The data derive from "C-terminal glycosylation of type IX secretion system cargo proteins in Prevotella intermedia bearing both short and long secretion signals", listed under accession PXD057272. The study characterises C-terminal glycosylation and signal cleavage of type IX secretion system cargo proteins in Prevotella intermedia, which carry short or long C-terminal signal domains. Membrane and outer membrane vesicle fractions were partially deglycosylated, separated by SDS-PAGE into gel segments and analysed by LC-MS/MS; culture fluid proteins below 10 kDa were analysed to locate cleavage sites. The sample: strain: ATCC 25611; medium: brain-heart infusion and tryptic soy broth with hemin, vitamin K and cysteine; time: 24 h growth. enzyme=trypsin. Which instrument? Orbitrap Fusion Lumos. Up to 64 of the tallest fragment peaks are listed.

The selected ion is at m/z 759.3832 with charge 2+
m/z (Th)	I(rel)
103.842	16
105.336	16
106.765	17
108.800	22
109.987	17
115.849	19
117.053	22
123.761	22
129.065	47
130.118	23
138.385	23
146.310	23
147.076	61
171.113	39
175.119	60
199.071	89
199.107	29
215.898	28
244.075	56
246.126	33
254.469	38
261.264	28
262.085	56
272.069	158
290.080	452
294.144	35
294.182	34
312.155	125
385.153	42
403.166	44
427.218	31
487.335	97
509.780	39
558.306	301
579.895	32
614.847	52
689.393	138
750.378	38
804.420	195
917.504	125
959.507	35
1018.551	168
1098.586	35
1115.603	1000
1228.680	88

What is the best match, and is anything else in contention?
{"EC[Carbamidomethyl]LPTIDSDIAKR": 0.99}

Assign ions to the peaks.
int. PT-28 = 171.11, y1 = 175.12, int. PT = 199.11, a2 = 262.09, b2-18 = 272.07, b2 = 290.08, b3-18 = 385.15, b3 = 403.17, int. PTID = 427.22, y4 = 487.34, y9^2+ = 509.78, y10^2+ = 558.31, y11^2+ = 614.85, y6 = 689.39, p-18^2+ = 750.38, y7 = 804.42, y8 = 917.50, y9 = 1018.55, y10-17 = 1098.59, y10 = 1115.60, y11 = 1228.68

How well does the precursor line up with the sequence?
The expected m/z is 759.3850, making the error -2.4 ppm.

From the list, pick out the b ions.
b2 and b3.